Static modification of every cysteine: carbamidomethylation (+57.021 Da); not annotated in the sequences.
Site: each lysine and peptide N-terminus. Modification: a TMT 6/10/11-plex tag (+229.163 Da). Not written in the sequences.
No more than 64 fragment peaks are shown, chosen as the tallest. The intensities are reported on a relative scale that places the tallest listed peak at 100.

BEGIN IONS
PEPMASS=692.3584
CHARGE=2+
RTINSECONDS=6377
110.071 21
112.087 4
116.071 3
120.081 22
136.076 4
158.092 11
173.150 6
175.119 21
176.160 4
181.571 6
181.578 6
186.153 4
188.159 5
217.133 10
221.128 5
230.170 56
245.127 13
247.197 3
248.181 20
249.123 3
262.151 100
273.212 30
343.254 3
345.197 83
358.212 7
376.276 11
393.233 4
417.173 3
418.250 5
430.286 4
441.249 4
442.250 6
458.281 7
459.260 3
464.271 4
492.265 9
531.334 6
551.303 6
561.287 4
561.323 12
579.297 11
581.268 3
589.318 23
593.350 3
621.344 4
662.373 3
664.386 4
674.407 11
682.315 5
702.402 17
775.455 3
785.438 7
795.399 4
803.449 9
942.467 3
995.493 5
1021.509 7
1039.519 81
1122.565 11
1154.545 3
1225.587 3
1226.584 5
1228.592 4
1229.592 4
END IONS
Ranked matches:
* DPFLTFGDSR | very strong, 99%
Modifications: only the fixed ones | Precursor error: -0.8 ppm | Matched intensity: 69% | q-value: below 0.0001 | Protein: BCL11 transcription factor A (Bcl11a, Q9QYE3) | Species: Mus musculus | Stretches of unproven order: F6-D8
Assignments: immonium R-NH3 112.087 | immonium F 120.081 | y1-NH3 158.092 | y1 175.119 | TF-CO internal 221.128 | whole tag 230.170 | y2-NH3 245.127 | TF internal 249.123 | y2 262.151 | b1 345.197 | PFL internal 358.212 | y4-NH3 417.173 | b2 442.250 | PFLT internal 459.260 | a3 561.323 | y5 581.268 | b3 589.318 | a4 674.407 | y6 682.315 | b4 702.402 | a5 775.455 | b5-H2O 785.438 | y7 795.399 | b5 803.449 | y8 942.467 | y9-H2O 1021.509 | y9 1039.519 | b8 1122.565

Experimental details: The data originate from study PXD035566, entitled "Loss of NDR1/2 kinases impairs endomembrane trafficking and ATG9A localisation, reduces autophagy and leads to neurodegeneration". The sample comes from Mus musculus. Experimental condition: strain: C57BL/6J background; material: hippocampus; time: postnatal day 20; extract: total proteome (phospho-enrichment flow-through), high-pH reversed-phase fraction; tmt mix: 5 control and 5 Ndr1/2 double knockout hippocampi; fraction: high-pH fraction 4. The enzyme used for digestion was trypsin. Spectra were acquired by HCD fragmentation; the instrument was Orbitrap Eclipse.